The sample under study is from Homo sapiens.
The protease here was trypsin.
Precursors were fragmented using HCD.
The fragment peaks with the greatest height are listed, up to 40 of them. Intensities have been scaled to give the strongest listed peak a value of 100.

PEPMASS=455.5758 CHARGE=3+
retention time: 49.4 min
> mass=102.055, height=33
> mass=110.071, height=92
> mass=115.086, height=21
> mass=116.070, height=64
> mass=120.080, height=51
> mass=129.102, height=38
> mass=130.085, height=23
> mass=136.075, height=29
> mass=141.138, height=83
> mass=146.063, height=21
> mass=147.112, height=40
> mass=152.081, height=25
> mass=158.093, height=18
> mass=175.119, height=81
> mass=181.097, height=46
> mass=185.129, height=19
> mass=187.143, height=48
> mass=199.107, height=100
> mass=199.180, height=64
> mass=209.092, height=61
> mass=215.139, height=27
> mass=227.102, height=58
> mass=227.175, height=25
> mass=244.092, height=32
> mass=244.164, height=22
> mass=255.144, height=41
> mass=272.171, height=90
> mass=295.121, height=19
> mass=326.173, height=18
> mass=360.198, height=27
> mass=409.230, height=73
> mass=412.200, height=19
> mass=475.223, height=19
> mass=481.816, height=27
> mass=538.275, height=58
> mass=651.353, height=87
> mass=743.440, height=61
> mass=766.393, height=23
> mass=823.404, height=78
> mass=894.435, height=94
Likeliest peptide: [+42.0106]-TTLLAGDIEHPR
Certainty: 0.99
Not ruled out: -
Mods: acetylation on the N-terminus; Theoretical neutral mass: 1363.7096 Da; Backbone bonds with an ion: 8 of 11; From protein: Prolow-density lipoprotein receptor-related protein 1 (LRP1, Q07954); Protein positions: 1379-1390; Taxon: Homo sapiens
Explained peaks:
- 894.435: y(8)
- 110.071: immonium H
- 272.171: y(2)
- 651.353: y(5)
- 175.119: y(1)
- 823.404: y(7)
- 409.230: y(3)
- 199.180: LL-CO internal
- 116.070: a(1)
- 538.275: y(4)
- 227.102: b(2)-H2O
- 187.143: TL-CO internal
- 255.144: y(2)-NH3
- 102.055: immonium E
- 244.092: AGD internal
- 215.139: TL internal
- 227.175: LL internal
- 766.393: y(6)
- 412.200: y(7)++
- 185.129: LA internal
- 158.093: y(1)-NH3